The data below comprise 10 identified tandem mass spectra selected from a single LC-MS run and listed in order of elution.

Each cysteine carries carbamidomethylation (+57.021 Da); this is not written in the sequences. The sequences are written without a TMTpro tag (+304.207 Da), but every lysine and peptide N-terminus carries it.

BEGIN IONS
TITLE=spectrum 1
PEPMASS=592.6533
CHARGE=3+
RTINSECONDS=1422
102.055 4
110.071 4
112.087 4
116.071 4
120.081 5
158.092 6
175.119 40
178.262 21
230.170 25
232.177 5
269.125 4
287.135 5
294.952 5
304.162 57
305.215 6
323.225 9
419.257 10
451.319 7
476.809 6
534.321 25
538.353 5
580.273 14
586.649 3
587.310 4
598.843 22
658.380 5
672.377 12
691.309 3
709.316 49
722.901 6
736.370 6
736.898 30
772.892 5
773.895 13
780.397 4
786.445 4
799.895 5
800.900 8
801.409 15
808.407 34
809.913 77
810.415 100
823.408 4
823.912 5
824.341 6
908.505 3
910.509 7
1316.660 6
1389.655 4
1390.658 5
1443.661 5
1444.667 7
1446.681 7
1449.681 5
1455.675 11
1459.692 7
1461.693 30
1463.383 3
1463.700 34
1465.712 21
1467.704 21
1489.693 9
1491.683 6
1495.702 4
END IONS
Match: NTKDEFEER [very high, 99%]
Matched intensity: 35%
Source protein: Eukaryotic translation initiation factor 5B (Eif5b, Q05D44)
Peak annotations:
102.055	immonium E
112.087	immonium R-NH3
120.081	immonium F
158.092	y1-NH3
175.119	y1
287.135	y2-NH3
304.162	y2
305.215	whole tag
419.257	b1
476.809	b3++
534.321	b4++
580.273	y4
586.649	parent-H2O+++
598.843	b5++
672.377	b6++
691.309	y5-H2O
709.316	y5
736.898	b7++
824.341	y6

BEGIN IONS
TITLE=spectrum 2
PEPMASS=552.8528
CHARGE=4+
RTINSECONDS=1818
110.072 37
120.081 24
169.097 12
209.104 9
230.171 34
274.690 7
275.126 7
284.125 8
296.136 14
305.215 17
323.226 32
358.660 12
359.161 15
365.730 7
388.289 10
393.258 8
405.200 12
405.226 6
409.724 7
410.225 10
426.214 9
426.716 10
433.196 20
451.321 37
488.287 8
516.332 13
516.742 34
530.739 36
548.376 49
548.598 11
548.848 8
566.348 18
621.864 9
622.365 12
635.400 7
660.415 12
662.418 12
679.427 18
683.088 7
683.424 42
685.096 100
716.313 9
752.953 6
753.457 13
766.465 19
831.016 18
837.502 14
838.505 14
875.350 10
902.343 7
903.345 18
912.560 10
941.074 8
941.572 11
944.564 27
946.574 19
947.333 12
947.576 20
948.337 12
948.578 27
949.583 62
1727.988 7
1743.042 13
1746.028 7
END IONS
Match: KKFTENPK [high, 90%]
Matched intensity: 18%
Source protein: Hydroxyacyl-coenzyme A dehydrogenase, mitochondrial (Hadh, Q61425)
Peak annotations:
120.081	immonium F
274.690	y2++
305.215	whole tag
451.321	y1
516.332	b5+++
548.376	y2
548.598	parent-NH3++++
548.848	parent-NH3++++ iso1
662.418	y3
831.016	b6++

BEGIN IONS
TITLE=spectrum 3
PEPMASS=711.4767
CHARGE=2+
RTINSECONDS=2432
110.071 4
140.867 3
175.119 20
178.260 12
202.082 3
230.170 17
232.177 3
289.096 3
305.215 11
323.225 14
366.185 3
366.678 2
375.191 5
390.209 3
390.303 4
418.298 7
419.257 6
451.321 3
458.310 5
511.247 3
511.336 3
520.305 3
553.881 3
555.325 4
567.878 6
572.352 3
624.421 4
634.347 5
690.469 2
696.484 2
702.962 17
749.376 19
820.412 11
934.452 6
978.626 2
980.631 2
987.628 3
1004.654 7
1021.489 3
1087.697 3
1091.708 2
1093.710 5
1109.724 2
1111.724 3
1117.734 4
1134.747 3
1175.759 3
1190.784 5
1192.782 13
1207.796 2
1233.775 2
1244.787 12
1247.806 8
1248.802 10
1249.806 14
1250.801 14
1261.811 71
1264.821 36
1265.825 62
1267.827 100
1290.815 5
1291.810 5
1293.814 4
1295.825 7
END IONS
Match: IKNGILR [high, 90%]
Matched intensity: 15%
Source protein: Carnitine O-palmitoyltransferase 1, muscle isoform (Cpt1b, Q924X2)
Peak annotations:
175.119	y1
305.215	whole tag
390.303	a1
418.298	b1
458.310	y4
511.336	b4++
555.325	y5-NH3
567.878	b5++
572.352	y5
624.421	b6++
702.962	parent-NH3++
987.628	y6-NH3
1004.654	y6
1134.747	b5

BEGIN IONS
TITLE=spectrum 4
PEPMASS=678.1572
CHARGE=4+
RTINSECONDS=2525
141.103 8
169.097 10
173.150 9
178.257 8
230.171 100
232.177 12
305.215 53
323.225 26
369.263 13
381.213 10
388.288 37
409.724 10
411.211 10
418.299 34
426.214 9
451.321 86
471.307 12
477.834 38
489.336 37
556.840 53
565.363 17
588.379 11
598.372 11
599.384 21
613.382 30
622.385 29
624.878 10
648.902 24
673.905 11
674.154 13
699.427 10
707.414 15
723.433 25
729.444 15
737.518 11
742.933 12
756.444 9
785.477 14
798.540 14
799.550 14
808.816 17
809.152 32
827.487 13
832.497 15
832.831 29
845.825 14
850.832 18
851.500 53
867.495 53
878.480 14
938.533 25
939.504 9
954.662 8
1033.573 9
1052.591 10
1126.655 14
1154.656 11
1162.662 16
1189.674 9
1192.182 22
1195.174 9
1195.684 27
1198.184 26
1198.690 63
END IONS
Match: KGFGNIATNEDAKK [very high, 99%]
Matched intensity: 29%
Source protein: Fibrinogen beta chain (Fgb, Q8K0E8)
Peak annotations:
305.215	whole tag
369.263	b1++
451.321	y1
471.307	b3++
477.834	y3++
556.840	b5++
613.382	b6++
648.902	b7++
673.905	parent-NH3++++
674.154	parent-NH3++++ iso1
699.427	b8++
707.414	y7++
737.518	b1
742.933	y8++
756.444	b9++
878.480	b11++
954.662	y3

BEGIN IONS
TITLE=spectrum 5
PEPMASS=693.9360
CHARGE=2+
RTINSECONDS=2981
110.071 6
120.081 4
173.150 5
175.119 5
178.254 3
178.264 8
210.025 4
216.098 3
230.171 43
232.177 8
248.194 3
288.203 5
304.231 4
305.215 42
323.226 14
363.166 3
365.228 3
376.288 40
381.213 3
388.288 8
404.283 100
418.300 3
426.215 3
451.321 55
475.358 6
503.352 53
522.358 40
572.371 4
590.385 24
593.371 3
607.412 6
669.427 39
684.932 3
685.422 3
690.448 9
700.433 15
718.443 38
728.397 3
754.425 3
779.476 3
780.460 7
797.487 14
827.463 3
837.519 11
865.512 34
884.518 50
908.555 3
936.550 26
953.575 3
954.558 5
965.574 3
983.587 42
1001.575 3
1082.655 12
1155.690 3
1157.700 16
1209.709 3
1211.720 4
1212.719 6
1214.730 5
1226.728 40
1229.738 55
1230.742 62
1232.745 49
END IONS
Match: VVSQFAK [very high, 99%]
Matched intensity: 62%
Source protein: Mitochondrial intermediate peptidase (Mipep, A6H611)
Peak annotations:
120.081	immonium F
216.098	int(SQ)
305.215	whole tag
363.166	int(SQF)
376.288	a1
404.283	b1
451.321	y1
475.358	a2
503.352	b2
522.358	y2
572.371	b3-H2O
590.385	b3
669.427	y3
684.932	parent-H2O++
685.422	parent-NH3++
690.448	a4
700.433	b4-H2O
718.443	b4
779.476	y4-H2O
780.460	y4-NH3
797.487	y4
837.519	a5
865.512	b5
884.518	y5
908.555	a6
936.550	b6
965.574	y6-H2O
983.587	y6

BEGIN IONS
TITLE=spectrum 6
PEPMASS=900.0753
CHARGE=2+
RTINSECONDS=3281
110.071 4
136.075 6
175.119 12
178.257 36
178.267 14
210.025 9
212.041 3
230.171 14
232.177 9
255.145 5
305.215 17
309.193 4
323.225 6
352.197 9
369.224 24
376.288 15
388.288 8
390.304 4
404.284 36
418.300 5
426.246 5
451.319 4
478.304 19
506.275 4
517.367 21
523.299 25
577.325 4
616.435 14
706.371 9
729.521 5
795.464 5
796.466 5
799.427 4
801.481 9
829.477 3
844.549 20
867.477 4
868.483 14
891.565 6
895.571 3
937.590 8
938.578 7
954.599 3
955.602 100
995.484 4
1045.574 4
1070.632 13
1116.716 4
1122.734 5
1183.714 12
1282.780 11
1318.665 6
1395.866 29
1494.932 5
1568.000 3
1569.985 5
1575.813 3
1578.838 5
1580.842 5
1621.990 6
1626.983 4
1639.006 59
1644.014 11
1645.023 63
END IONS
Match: VLVLDKPGPPR [very high, 99%]
Matched intensity: 51%
Source protein: Titin (Ttn, A2ASS6)
Peak annotations:
175.119	y1
255.145	y2-NH3
305.215	whole tag
352.197	y3-NH3
369.224	y3
376.288	a1
404.284	b1
426.246	y4
478.304	y6++
506.275	y5-NH3
517.367	b2
523.299	y5
616.435	b3
729.521	b4
844.549	b5
891.565	parent-NH3++
938.578	y6-NH3
955.602	y6
1070.632	y7
1183.714	y8
1282.780	y9
1395.866	y10

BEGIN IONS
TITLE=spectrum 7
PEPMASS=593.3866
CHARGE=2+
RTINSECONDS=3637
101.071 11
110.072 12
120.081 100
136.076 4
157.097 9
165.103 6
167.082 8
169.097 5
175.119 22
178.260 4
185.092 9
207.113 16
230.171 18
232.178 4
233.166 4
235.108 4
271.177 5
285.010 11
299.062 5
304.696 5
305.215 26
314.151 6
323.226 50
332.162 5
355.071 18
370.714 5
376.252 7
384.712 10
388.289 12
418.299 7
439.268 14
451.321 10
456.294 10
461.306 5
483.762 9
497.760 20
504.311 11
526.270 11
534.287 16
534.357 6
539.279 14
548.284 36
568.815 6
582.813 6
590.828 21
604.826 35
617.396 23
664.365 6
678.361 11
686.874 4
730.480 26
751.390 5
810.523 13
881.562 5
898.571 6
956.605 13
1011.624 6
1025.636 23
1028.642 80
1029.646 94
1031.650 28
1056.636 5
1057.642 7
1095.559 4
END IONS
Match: AGALLPAIR [high, 90%]
Matched intensity: 16%
Peak annotations:
175.119	y1
271.177	y2-NH3
305.215	whole tag
376.252	b1
439.268	y4-NH3
456.294	y4
504.311	b3
617.396	b4
730.480	b5
810.523	y8
898.571	b7

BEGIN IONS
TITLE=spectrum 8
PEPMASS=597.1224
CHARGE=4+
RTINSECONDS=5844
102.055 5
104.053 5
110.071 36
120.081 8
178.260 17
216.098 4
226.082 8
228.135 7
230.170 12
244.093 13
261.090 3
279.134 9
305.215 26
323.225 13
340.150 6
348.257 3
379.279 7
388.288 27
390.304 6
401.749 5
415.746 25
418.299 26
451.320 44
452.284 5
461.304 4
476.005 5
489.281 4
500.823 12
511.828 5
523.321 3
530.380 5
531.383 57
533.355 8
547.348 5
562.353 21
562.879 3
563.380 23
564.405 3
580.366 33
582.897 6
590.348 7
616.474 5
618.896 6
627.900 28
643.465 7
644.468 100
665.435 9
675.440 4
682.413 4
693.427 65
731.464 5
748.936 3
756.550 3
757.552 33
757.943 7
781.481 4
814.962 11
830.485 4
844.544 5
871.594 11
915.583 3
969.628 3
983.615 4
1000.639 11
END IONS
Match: ILLLNEMEKLEK [very high, 99%]
Matched intensity: 66%
Source protein: Glycogen debranching enzyme (Agl, F8VPN4)
Peak annotations:
102.055	immonium E
104.053	immonium M
216.098	int(NE-CO)
226.082	int(NE-H2O)
228.135	int(LN)
244.093	int(NE)
261.090	int(EM)
305.215	whole tag
390.304	a1
418.299	b1
451.320	y1
531.383	b2
562.353	y2-H2O
563.380	y4++
580.366	y2
616.474	a3
618.896	y5-H2O++
627.900	y5++
644.468	b3
675.440	y3-H2O
693.427	y6++
748.936	y7-H2O++
757.552	b4
757.943	y7++
814.962	y8++
871.594	b5
983.615	b6-NH3
1000.639	b6

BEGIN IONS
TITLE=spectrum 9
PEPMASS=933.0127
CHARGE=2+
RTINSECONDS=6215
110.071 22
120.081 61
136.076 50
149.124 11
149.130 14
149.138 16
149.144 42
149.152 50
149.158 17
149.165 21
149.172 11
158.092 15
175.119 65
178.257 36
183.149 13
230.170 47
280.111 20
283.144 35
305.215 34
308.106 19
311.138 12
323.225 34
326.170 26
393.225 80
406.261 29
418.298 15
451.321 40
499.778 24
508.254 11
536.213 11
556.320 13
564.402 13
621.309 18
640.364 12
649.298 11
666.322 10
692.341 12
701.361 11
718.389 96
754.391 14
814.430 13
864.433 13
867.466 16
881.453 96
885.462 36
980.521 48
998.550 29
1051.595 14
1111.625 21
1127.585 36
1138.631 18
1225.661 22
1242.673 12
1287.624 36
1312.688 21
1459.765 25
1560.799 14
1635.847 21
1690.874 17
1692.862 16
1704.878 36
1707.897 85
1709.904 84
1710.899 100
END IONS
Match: TFSSSALLMYLATR [very high, 99%]
Matched intensity: 26%
Source protein: Laminin subunit alpha-2 (Lama2, Q60675)
Peak annotations:
120.081	immonium F
136.076	immonium Y
158.092	y1-NH3
175.119	y1
305.215	whole tag
406.261	b1
640.364	b3
754.391	y6
814.430	b5
867.466	y7
885.462	b6
998.550	b7
1051.595	y9
1111.625	b8
1138.631	y10
1225.661	y11
1242.673	b9
1312.688	y12
1459.765	y13

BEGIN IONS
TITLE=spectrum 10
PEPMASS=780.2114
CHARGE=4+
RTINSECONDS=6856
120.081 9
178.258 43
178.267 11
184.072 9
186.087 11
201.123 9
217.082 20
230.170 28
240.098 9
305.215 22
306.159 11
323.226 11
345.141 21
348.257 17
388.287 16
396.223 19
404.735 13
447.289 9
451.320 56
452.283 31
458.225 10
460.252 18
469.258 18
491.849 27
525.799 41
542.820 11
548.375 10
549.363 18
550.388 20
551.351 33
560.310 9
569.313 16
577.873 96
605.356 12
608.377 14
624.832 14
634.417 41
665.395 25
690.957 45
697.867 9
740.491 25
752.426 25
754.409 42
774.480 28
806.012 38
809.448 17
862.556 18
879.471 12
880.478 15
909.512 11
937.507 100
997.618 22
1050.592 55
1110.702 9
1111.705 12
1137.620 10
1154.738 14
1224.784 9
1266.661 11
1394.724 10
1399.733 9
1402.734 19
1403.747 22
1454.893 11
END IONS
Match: FVGGSGQISEQIMVLLGDKVK [very high, 99%]
Matched intensity: 61%
Source protein: Amine oxidase [flavin-containing] A (Maoa, Q64133)
Peak annotations:
120.081	immonium F
186.087	int(GQ)
201.123	int(IS)
217.082	int(SE)
305.215	whole tag
345.141	int(SEQ)
451.320	y1
452.283	b1
458.225	int(QISE)
491.849	y3++
549.363	y4++
550.388	y2
551.351	b2
577.873	y5++
605.356	int(GDK)
608.377	b3
634.417	y6++
665.395	b4
690.957	y7++
740.491	y8++
752.426	b5
806.012	y9++
809.448	b6
862.556	y10++
909.512	a7
937.507	b7
1050.592	b8
1137.620	b9
1154.738	y5
1266.661	b10
1394.724	b11

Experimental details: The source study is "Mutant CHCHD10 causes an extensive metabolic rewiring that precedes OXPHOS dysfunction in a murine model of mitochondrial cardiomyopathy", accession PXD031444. organism=Mus musculus. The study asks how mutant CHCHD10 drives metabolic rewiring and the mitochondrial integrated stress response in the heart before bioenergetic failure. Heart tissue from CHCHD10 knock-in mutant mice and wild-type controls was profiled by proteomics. Sample conditions: material: heart. Proteolytic enzyme: trypsin. Fragmentation was carried out by HCD, with Orbitrap Fusion Lumos as the instrument.